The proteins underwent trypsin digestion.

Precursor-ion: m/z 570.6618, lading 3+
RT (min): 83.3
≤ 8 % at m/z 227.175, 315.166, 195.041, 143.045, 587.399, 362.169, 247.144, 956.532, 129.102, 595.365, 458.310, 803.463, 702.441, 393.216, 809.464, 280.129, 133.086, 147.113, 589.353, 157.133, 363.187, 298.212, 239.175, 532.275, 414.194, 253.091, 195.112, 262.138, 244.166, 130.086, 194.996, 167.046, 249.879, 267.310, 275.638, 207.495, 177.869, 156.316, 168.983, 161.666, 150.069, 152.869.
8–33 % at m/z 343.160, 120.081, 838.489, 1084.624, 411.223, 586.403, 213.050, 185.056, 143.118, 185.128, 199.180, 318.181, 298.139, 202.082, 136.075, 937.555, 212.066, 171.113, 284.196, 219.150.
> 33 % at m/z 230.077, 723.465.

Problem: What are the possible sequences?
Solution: DNLIAVFVDHGLLRK (prob. 99%)

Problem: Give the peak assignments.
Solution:
230.077,b_2
723.465,y_6
343.160,b_3
120.081,immonium F
838.489,y_7
1084.624,y_9
586.403,y_5
213.050,b_2-NH3
143.118,AV-CO internal
185.128,IA internal
199.180,LI-CO internal
318.181,AVF internal
202.082,a_2
937.555,y_8
212.066,b_2-H2O
171.113,AV internal
284.196,IAV internal
219.150,VF-CO internal
227.175,LI internal
315.166,a_3
587.399,y_5 isotope
362.169,FVD internal
247.144,VF internal
129.102,y_1-H2O
147.113,y_1
157.133,IA-CO internal
298.212,LIA internal
253.091,DH internal
130.086,y_1-NH3

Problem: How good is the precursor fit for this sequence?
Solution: The expected m/z is 570.6614, making the error +0.7 ppm.

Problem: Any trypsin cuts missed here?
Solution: 1, after R14.